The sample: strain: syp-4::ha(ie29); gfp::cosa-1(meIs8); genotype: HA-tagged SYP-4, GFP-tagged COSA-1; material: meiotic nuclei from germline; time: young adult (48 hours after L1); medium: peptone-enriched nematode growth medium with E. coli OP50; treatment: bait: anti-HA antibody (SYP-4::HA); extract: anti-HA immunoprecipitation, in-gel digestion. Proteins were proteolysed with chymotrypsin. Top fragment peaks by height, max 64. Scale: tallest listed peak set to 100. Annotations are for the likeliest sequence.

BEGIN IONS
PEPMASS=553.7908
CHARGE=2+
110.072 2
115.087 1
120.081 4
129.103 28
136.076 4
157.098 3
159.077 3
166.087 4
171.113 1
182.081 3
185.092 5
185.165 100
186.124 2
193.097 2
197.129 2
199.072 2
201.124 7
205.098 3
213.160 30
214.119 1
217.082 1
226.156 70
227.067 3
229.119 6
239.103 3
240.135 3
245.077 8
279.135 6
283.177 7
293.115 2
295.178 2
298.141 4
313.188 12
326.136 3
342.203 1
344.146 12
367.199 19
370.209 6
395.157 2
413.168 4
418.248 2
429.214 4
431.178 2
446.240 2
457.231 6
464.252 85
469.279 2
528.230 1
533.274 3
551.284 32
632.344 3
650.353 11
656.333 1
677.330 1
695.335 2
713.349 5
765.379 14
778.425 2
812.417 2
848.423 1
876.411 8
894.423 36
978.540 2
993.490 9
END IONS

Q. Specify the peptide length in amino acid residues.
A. Number of residues: 10.

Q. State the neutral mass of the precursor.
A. 1105.567 Da, the result of (m/z minus 1.00728) times 2.

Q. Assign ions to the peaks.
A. 185.165 -> a(2), 464.252 -> y(4), 226.156 -> internal-PK, 894.423 -> y(8), 551.284 -> y(5), 213.160 -> b(2), 367.199 -> y(3), 765.379 -> y(7), 344.146 -> internal-VED, 313.188 -> internal-SPK, 650.353 -> y(6), 993.490 -> y(9), 876.411 -> y(8)-H2O, 245.077 -> internal-ED, 201.124 -> internal-VE-CO, 283.177 -> internal-PKG, 229.119 -> internal-VE, 457.231 -> b(4), 370.209 -> internal-SPKG, 185.092 -> internal-SP, 136.076 -> Imm-Y, 182.081 -> y(1), 326.136 -> internal-VED-H2O, 227.067 -> internal-ED-H2O, 157.098 -> internal-SP-CO, 239.103 -> y(2), 632.344 -> y(6)-H2O, 533.274 -> y(5)-H2O, 446.240 -> y(4)-H2O, 431.178 -> internal-EDVS, 186.124 -> internal-KG, 295.178 -> internal-SPK-H2O, 217.082 -> internal-ED-CO, 342.203 -> b(3)

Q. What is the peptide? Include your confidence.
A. IVEDVSPKGY (confidence 99%)